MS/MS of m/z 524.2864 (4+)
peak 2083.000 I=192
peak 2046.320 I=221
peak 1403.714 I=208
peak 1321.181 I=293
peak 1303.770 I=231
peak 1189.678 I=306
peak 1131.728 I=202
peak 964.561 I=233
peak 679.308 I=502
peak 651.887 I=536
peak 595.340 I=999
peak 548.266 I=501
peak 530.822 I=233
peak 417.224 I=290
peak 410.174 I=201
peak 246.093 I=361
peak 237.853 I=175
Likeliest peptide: VLVHNVRELEILMMQNR, 90%
Formula: C90H156N28O25S2
Theoretical neutral mass: 2093.1238 Da
Mass error: -3.5 ppm
Matched intensity: 59%
Order not fixed by the main ion series: V1-L9, Q15-R17
Annotation:
mz,ion
417.22,y3
530.82,b9^2
548.27,y4
595.34,b10^2
651.89,b11^2
679.31,y5
1189.68,b10

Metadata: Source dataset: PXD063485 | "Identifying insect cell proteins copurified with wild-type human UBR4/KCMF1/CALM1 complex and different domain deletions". Taxon: Trichoplusia ni. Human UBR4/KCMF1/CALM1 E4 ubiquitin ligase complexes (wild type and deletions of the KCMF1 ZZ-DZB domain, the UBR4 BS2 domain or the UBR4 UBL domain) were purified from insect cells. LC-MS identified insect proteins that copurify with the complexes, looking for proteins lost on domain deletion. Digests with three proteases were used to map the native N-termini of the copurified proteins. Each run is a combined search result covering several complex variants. Conditions of this sample: strain: High Five cells; material: purified recombinant human UBR4/KCMF1/CALM1 complex with copurified insect proteins; extract: HisTrap affinity and size-exclusion purification. The digesting enzyme was trypsin. Measured on Orbitrap Exploris 480 (HCD).